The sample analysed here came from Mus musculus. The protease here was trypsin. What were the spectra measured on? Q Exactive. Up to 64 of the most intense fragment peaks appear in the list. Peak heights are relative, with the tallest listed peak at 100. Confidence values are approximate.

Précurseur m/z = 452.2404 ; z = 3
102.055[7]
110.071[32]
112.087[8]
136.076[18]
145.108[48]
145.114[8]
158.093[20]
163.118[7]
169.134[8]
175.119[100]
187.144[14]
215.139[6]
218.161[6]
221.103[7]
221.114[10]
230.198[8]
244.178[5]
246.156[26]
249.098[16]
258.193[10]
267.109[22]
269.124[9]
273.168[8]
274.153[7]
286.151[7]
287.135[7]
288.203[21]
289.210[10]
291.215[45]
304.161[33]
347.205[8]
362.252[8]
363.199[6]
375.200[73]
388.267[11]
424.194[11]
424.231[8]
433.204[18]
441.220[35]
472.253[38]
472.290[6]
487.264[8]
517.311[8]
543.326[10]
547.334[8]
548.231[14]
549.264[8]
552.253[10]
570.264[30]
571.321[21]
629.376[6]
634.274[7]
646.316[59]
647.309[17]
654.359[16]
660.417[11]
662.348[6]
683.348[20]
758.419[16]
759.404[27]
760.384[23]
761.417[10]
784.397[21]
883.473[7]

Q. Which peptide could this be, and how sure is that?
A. [+144.1021]-TEPVTLEHER
Reliability: confident

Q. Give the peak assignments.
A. 102.055 is Imm-E | 110.071 is Imm-H | 112.087 is Imm-R-NH3 | 145.108 is cleaved tag | 158.093 is y1-NH3 | 175.119 is y1 | 187.144 is int(TL-CO) | 215.139 is int(TL) | 218.161 is a1 | 221.114 is y3 2+ | 246.156 is b1 | 249.098 is int(EH-H2O) | 267.109 is int(EH) | 286.151 is y2-H2O | 287.135 is y2-NH3 | 304.161 is y2 | 347.205 is a2 | 375.200 is b2 | 424.194 is y3-NH3 | 441.220 is y3 | 472.253 is b3 | 543.326 is a4 | 552.253 is y4-H2O | 570.264 is y4 | 571.321 is b4 | 654.359 is b5-H2O | 683.348 is y5 | 784.397 is y6

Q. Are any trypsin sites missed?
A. The peptide contains none.

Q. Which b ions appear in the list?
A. b1, b2, b3 and b4.